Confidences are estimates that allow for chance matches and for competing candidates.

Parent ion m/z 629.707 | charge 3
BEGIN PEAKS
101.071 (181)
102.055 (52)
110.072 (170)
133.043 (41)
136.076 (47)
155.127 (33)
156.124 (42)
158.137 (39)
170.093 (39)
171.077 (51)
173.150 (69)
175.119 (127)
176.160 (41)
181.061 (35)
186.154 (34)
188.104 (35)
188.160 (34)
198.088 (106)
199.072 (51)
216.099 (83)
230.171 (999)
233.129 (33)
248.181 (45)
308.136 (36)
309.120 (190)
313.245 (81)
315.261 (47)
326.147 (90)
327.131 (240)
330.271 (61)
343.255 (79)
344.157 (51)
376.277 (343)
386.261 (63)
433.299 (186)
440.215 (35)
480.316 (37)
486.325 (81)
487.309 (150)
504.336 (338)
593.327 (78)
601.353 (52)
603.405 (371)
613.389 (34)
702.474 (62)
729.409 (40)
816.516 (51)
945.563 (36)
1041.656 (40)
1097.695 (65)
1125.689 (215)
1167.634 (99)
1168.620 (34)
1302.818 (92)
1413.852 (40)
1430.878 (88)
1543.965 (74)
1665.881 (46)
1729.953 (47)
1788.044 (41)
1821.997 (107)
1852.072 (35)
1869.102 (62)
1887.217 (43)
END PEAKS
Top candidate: QSQLQK(tmt)ENVVQK(tmt)
Match confidence: very high, 99%
PTMs: a TMT 6/10/11-plex tag on K6 and a TMT 6/10/11-plex tag on K12; Intensity explained: 62%; Cleavages seen: 10 of 11; Order not fixed by the main ion series: Q1-S2
Peak annotations: 101.071 (a1), 102.055 (imm. E), 188.104 (a2), 198.088 (b2-H2O), 199.072 (b2-NH3), 216.099 (b2), 230.171 (intact tag), 326.147 (b3-H2O), 327.131 (b3-NH3), 344.157 (b3), 376.277 (y1), 440.215 (b4-NH3), 486.325 (y2-H2O), 487.309 (y2-NH3), 504.336 (y2), 593.327 (b8²⁺), 601.353 (int(K(tmt)EN)), 603.405 (y3), 702.474 (y4), 729.409 (int(QK(tmt)EN)), 816.516 (y5), 945.563 (y6), 1167.634 (b8-H2O), 1168.620 (b8-NH3), 1302.818 (y7), 1413.852 (y8-NH3), 1430.878 (y8), 1543.965 (y9)

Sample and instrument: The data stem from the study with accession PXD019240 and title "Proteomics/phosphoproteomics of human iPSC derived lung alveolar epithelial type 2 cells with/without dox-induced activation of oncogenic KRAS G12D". Sample species: Homo sapiens. Sample details: strain: iPSC line with NKX2-1 GFP and SFTPC tdTomato reporters; material: iPSC-derived alveolar epithelial type 2 cells; genotype: doxycycline-inducible KRAS G12D in AAVS1; extract: whole proteome; tmt mix: doxycycline vs vehicle. Protease for the digest: trypsin. Analysis was carried out on Q Exactive HF-X. Fragments with a clear isotope pattern were recalculated as singly charged ions.